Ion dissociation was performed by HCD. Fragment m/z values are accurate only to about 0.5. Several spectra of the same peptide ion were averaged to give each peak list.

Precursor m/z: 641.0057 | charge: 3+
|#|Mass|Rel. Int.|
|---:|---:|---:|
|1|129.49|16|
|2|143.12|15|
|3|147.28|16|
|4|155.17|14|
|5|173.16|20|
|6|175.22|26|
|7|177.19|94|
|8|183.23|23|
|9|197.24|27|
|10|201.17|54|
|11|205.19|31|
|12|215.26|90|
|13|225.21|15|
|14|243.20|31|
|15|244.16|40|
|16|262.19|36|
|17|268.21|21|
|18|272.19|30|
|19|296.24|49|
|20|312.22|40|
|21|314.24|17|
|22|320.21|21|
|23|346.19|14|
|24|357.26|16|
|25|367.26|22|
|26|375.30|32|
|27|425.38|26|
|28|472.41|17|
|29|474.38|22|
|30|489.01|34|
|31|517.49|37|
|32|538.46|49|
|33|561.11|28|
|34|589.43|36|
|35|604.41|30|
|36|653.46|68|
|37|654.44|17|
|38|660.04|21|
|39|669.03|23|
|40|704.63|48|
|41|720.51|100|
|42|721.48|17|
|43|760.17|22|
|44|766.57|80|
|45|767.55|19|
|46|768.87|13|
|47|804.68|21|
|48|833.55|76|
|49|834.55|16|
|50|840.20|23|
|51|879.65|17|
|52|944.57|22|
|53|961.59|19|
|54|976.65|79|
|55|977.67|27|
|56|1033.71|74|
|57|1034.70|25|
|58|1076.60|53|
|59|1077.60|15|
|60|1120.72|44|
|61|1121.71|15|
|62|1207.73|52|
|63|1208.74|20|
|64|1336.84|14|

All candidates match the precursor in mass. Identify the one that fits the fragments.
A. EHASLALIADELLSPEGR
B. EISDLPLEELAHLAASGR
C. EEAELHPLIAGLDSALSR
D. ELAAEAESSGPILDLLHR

Option D: ELAAEAESSGPILDLLHR. Number of matched b and y ions: 3 for A, 5 for B, 3 for C and 23 for D.

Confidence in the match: 99%
Fragment ions: 215.26 a2; 766.57 y6; 976.65 y8; 1033.71 y9; 653.46 y5; 1207.73 y11; 538.46 y4; 296.24 b3-H2O; 704.63 y13²⁺; 1120.72 y10; 312.22 y2; 517.49 y9²⁺; 489.01 y8²⁺; 243.20 b2; 604.41 y11²⁺; 561.11 y10²⁺; 977.67 y8+i; 175.22 y1; 425.38 y3; 1034.70 y9+i; 840.20 y16²⁺; 669.03 y12²⁺; 760.17 y14-H2O²⁺; 367.26 b4-H2O; 660.04 y12-H2O²⁺; 804.68 y15²⁺; 1208.74 y11+i; 767.55 y6+i; 879.65 y7; 314.24 b3; 654.44 y5+i; 357.26 a4; 225.21 b2-H2O; 1121.71 y10+i; 1336.84 y12; 768.87 y14²⁺